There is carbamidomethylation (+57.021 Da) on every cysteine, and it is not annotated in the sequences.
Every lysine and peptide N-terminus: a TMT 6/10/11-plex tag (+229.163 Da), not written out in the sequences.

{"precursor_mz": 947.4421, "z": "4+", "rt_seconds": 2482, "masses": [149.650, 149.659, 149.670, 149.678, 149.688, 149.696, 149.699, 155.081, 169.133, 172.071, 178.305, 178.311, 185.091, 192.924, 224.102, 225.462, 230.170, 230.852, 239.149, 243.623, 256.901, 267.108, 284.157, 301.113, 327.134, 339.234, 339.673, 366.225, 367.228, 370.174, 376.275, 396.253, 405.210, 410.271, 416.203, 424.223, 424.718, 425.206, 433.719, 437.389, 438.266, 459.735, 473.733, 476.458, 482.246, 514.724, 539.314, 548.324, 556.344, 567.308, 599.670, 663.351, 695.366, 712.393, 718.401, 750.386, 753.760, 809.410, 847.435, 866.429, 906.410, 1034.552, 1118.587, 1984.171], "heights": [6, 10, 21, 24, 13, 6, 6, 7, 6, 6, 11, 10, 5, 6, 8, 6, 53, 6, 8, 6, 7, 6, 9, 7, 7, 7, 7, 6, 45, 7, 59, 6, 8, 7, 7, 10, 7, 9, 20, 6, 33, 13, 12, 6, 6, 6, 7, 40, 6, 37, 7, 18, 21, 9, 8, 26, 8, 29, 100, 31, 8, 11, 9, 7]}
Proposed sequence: HAEQNGPVDGQGDNPGSQAAEHGADTAVPSDGDK, 90%
Formula: C149[13C]8H242N46[15N]2O61
Monoisotopic mass: 3785.7519 Da
Error: -3.3 ppm
Protein match: Heat shock 70 kDa protein 4 (Hspa4, Q61316)
Protein's organism: Mus musculus
Measured neutral mass: 3785.739 Da
Stretches of unproven order: V8-D25, T26-V28, G32-D33
Assigned peaks:
y6: 847.435
y1: 376.275
intact tag: 230.170
b1: 367.228
y3: 548.324
b3: 567.308
b2: 438.266
b6: 866.429
b5: 809.410
y5: 750.386
b4: 695.366
b6^2+: 433.719
y4: 663.351
b7-NH3^2+: 473.733
y6^2+: 424.223
y9: 1118.587
b6-NH3^2+: 425.206
b3^2+: 284.157
b5^2+: 405.210
b6-H2O^2+: 424.718
a1: 339.234
a3: 539.314
a2: 410.271
b4-NH3^2+: 339.673
internal PGSQ: 370.174
internal DGQ: 301.113
internal GP: 155.081
b7^2+: 482.246
internal NG: 172.071
internal EH: 267.108
internal PS: 185.091

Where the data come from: The sample originates from Mus musculus. Sample conditions: material: jejunal tissue. Digested with trypsin. The peptide ions were fragmented by HCD; the mass spectrometer was Orbitrap Fusion Lumos.